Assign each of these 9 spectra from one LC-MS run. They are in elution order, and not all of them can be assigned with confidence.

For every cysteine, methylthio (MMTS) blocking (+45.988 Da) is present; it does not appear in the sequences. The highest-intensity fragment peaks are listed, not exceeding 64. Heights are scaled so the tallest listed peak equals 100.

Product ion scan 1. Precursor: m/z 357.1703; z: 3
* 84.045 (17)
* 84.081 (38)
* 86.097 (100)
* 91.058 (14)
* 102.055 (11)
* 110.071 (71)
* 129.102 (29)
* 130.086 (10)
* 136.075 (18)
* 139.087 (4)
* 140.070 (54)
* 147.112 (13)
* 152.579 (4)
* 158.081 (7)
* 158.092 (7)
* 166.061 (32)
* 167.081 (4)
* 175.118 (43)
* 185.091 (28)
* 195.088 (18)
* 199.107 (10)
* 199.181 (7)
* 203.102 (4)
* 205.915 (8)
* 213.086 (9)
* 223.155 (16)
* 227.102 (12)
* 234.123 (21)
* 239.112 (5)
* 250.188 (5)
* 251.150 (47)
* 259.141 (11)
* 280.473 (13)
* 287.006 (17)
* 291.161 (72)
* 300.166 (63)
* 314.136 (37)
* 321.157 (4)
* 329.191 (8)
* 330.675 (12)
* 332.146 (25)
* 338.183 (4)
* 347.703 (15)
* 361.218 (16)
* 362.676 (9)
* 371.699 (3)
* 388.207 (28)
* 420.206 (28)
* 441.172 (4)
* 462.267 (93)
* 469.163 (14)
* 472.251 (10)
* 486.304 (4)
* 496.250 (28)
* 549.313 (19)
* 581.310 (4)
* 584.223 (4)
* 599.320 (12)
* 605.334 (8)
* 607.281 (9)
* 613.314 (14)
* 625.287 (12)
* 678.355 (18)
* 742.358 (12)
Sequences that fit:
* ETPEM[Oxidation]YKR: 85%
* anything else: 15%
Precursor mass error: -1.8 ppm | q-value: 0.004 | Measured neutral mass: 1068.489 Da
Identified fragments: imm(E-H2O) = 84.045 | imm(K-NH3) = 84.081 | a1 = 102.055 | imm(Y) = 136.075 | y1-NH3 = 158.092 | y1 = 175.118 | a2 = 203.102 | b2-H2O = 213.086 | y6³⁺ = 280.473 | y5-H2O²⁺ = 362.676 | y6-CH4SO²⁺ = 388.207 | y6²⁺ = 420.206 | y4-CH4SO = 549.313 | y4 = 613.314 | y5-CH4SO = 678.355 | y5 = 742.358

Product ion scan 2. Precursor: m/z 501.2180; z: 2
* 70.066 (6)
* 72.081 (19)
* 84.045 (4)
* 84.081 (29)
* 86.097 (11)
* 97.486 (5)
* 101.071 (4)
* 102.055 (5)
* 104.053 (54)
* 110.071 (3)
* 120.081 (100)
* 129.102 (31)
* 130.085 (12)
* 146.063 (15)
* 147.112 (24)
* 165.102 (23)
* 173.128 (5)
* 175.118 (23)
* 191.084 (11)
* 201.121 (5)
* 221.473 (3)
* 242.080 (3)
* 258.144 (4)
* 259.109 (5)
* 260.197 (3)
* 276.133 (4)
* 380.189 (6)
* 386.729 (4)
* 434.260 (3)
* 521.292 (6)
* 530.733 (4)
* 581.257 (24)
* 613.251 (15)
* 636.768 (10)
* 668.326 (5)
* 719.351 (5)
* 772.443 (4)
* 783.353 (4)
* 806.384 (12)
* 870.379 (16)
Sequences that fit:
* MSDM[Oxidation]SSSLK: 99%
Precursor mass error: +0.9 ppm | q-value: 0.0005 | Measured neutral mass: 1000.421 Da
Identified fragments: imm(K-NH3) = 84.081 | imm(L/I) = 86.097 | imm(M) = 104.053 | y1-H2O = 129.102 | y1-NH3 = 130.085 | y1 = 147.112 | a2 = 191.084 | y2 = 260.197 | y4 = 434.260 | y5 = 521.292 | y6 = 668.326 | y7-CH4SO = 719.351 | y7 = 783.353 | y8-CH4SO = 806.384 | y8 = 870.379

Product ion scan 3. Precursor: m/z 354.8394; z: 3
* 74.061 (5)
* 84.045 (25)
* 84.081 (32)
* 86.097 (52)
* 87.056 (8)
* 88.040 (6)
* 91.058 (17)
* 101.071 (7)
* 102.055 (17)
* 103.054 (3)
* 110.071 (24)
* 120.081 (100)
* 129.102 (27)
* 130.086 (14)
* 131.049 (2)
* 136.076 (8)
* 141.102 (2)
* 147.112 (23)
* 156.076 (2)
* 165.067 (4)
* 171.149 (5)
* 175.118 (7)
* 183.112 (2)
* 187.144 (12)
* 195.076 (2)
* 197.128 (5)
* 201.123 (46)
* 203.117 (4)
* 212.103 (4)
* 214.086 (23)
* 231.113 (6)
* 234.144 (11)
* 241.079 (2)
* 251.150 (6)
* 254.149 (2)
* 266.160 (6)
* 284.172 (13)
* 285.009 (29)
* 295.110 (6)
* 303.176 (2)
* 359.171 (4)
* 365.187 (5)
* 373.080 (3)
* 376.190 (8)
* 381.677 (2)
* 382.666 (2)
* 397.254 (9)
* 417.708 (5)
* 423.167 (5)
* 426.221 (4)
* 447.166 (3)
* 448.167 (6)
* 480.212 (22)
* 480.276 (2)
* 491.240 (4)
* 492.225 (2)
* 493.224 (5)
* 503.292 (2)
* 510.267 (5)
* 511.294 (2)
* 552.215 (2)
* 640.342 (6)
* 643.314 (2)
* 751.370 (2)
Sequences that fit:
* FM[Oxidation]QENLHK: 99%
Precursor mass error: -0.0 ppm | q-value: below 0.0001 | Measured neutral mass: 1061.496 Da
Identified fragments: y1²⁺ = 74.061 | imm(E-H2O) = 84.045 | imm(K-NH3) = 84.081 | imm(L/I) = 86.097 | imm(N) = 87.056 | imm(Q) = 101.071 | imm(E) = 102.055 | imm(H) = 110.071 | imm(F) = 120.081 | y1-H2O = 129.102 | y1-NH3 = 130.086 | y1 = 147.112 | b2-CH4SO = 231.113 | y2-H2O = 266.160 | y2 = 284.172 | b2 = 295.110 | b3-CH4SO = 359.171 | y6-NH3²⁺ = 376.190 | y3 = 397.254 | b3 = 423.167 | y4 = 511.294 | b4 = 552.215 | y5 = 640.342 | y6-NH3 = 751.370

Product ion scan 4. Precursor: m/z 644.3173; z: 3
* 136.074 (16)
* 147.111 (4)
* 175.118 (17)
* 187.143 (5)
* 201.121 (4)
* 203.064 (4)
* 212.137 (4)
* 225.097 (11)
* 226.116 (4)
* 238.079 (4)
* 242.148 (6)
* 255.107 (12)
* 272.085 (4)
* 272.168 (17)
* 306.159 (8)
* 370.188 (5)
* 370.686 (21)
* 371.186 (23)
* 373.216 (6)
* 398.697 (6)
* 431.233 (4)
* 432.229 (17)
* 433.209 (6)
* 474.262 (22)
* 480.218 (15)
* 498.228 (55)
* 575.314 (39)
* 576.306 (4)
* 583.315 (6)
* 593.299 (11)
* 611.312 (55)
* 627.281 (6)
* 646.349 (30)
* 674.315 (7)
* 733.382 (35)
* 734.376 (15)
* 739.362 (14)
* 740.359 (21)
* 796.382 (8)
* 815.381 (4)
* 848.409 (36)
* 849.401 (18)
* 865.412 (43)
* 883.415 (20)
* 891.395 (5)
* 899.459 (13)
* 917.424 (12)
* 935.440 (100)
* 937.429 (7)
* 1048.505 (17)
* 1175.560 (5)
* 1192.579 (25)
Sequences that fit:
* HSTTAIQGSISDSATTTPR: 99%
Precursor mass error: -4.7 ppm | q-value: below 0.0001 | Measured neutral mass: 1929.930 Da
Identified fragments: y1 = 175.118 | int SI = 201.121 | int SD = 203.064 | b2 = 225.097 | int IQ = 242.148 | y2 = 272.168 | b6²⁺ = 306.159 | b7²⁺ = 370.188 | y3 = 373.216 | b8²⁺ = 398.697 | b9-H2O²⁺ = 433.209 | y4 = 474.262 | b5-H2O = 480.218 | b5 = 498.228 | y5 = 575.314 | a6 = 583.315 | b6-H2O = 593.299 | b6 = 611.312 | y6 = 646.349 | y7 = 733.382 | b7 = 739.362 | b8 = 796.382 | y8 = 848.409 | b9-H2O = 865.412 | b9 = 883.415 | y9-H2O = 917.424 | y9 = 935.440 | y10 = 1048.505 | y12-NH3 = 1175.560 | y12 = 1192.579

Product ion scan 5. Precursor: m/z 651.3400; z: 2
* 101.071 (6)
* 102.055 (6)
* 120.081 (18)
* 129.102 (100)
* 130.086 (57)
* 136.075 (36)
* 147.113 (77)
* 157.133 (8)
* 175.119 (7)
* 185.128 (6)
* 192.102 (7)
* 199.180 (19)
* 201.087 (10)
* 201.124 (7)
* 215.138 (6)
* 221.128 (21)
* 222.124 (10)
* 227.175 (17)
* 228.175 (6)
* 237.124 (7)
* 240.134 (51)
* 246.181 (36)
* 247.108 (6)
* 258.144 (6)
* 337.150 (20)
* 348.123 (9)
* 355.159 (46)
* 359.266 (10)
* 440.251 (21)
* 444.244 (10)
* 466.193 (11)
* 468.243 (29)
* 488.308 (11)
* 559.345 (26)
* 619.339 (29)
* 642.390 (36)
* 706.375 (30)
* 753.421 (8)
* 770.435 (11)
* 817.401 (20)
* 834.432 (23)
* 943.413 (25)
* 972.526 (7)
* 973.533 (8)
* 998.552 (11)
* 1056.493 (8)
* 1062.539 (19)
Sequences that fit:
* [Gln->pyro-Glu]-QKDLQM[Oxidation]AELVK: 99%
Precursor mass error: -3.3 ppm | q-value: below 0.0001 | Measured neutral mass: 1300.665 Da
Identified fragments: imm(Q) = 101.071 | imm(E) = 102.055 | y1-H2O = 129.102 | y1-NH3 = 130.086 | y1 = 147.113 | int AE = 201.087 | b2-H2O = 222.124 | b2 = 240.134 | y2 = 246.181 | b3-H2O = 337.150 | int M[Oxidation]AE = 348.123 | b3 = 355.159 | y3 = 359.266 | a4 = 440.251 | b4 = 468.243 | y4 = 488.308 | y5 = 559.345 | prec-CH4SO²⁺ = 619.339 | y6 = 706.375 | y7-CH4SO = 770.435 | y7-NH3 = 817.401 | y7 = 834.432 | b8 = 943.413 | y9-CH4SO = 998.552 | b9 = 1056.493 | y9 = 1062.539

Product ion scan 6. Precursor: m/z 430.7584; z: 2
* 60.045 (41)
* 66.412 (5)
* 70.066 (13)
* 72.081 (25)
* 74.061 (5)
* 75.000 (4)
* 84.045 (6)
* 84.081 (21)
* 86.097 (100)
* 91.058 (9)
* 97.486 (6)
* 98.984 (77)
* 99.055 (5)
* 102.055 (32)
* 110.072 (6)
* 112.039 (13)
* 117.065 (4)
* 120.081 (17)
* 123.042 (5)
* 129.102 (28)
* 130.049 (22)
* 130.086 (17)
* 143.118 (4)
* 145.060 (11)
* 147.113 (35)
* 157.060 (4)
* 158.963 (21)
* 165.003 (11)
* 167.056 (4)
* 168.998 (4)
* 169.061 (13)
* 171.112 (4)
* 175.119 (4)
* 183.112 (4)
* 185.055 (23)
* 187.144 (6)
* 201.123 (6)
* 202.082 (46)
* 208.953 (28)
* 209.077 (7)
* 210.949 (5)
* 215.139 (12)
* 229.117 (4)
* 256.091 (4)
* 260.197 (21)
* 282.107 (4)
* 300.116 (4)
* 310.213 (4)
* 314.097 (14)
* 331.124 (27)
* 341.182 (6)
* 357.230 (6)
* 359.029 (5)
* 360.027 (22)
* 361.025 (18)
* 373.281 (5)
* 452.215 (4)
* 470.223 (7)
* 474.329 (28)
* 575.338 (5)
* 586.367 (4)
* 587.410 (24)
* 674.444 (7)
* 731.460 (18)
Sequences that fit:
* [Acetyl]-SGSLTLLK: 99%
Precursor mass error: +0.9 ppm | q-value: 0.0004 | Measured neutral mass: 859.502 Da
Identified fragments: imm(S) = 60.045 | imm(T) = 74.061 | imm(K-NH3) = 84.081 | imm(L/I) = 86.097 | a1 = 102.055 | y1-H2O = 129.102 | b1 = 130.049 | y1-NH3 = 130.086 | y1 = 147.113 | b2-H2O = 169.061 | b3-H2O = 256.091 | y2 = 260.197 | y7-H2O²⁺ = 357.230 | y3 = 373.281 | b5-H2O = 470.223 | y4 = 474.329 | y5 = 587.410 | y6 = 674.444 | y7 = 731.460

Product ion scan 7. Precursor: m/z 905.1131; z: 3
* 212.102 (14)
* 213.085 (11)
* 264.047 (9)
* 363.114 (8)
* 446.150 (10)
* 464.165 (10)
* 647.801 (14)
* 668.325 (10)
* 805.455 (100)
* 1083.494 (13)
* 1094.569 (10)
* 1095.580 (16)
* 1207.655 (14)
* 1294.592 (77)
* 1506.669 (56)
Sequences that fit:
* GLKPDLENVQLPDPNCEPIATTFR: 60%
* anything else: 40%
Measured neutral mass: 2712.317 Da
Identified fragments: int PN = 212.102 | int PD = 213.085 | int NC = 264.047 | y11²⁺ = 647.801 | int PDLENV = 668.325 | y7 = 805.455 | y9 = 1083.494 | b10 = 1094.569 | b11 = 1207.655 | y11 = 1294.592 | y13 = 1506.669

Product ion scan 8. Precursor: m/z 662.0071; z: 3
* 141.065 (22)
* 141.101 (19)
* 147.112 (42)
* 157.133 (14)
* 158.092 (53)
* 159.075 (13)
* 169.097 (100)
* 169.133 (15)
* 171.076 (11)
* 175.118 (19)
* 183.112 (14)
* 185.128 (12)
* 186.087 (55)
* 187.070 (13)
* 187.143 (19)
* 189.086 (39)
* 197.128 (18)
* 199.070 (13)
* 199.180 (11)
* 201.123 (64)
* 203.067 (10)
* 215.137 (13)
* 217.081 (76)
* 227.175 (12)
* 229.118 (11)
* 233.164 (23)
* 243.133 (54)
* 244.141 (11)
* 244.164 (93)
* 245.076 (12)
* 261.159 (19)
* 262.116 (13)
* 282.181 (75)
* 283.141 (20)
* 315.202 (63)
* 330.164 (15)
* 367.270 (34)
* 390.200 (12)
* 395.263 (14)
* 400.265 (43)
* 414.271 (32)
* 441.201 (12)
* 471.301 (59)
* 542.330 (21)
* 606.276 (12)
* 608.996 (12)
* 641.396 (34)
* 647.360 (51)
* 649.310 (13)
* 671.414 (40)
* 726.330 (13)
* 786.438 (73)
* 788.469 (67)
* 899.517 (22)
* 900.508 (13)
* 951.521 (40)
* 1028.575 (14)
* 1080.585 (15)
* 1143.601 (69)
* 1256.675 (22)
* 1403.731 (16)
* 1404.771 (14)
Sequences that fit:
* SELEFLGQEYFNIVAPK: 99%
Precursor mass error: +0.3 ppm | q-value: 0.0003 | Measured neutral mass: 1982.999 Da
Identified fragments: y1 = 147.112 | a2 = 189.086 | b2-H2O = 199.070 | b2 = 217.081 | y2 = 244.164 | y3 = 315.202 | b3 = 330.164 | int LEF = 390.200 | y4 = 414.271 | b4-H2O = 441.201 | b5 = 606.276 | y6 = 641.396 | y7 = 788.469 | y8 = 951.521

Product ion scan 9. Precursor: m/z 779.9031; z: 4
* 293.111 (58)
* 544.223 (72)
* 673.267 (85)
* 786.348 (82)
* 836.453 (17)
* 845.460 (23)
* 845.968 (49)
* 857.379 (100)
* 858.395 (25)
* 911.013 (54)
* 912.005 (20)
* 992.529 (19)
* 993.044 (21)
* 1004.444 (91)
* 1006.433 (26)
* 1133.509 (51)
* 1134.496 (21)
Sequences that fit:
* VKDQPLIRPINSSASTLYEFALECFTK: 90%
Precursor mass error: +3.5 ppm | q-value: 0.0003 | Measured neutral mass: 3115.583 Da
Identified fragments: int YE = 293.111 | y4 = 544.223 | y5 = 673.267 | y6 = 786.348 | b16-H2O²⁺ = 845.460 | b16-NH3²⁺ = 845.968 | y7 = 857.379 | b17²⁺ = 911.013 | b18²⁺ = 992.529 | y8 = 1004.444 | y9 = 1133.509

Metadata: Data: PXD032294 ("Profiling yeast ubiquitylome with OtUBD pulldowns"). Species: Saccharomyces cerevisiae. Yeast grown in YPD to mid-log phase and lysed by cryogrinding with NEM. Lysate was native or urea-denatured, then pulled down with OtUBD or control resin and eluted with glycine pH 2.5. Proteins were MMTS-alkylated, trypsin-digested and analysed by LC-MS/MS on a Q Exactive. Experimental condition: material: whole cell lysate, affinity pulldown eluate; medium: YPD; time: mid-exponential phase. The peptides come from proteins digested with trypsin. MS/MS acquired on Q Exactive.